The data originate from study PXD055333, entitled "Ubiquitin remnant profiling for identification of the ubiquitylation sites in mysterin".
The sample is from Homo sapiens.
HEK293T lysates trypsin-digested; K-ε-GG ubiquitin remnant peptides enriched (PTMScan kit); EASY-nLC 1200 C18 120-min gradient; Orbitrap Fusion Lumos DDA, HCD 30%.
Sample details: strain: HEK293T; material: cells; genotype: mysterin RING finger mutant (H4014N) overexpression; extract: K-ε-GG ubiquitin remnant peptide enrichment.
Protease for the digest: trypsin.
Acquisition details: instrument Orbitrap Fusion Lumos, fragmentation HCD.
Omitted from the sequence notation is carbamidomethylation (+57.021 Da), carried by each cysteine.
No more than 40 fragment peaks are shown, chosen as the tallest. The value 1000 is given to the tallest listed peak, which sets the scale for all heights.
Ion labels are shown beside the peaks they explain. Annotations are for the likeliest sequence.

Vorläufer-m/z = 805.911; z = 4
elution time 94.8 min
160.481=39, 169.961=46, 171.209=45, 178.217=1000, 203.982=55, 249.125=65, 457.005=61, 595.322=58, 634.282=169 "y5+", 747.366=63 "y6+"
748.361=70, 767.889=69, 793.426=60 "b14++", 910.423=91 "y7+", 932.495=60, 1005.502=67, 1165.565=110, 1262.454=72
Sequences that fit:
  VALALCLGK(gg)PADVYLIDEPSAYLDSEQR: 0.60
  other: 0.40
Observed mass: 3219.615 Da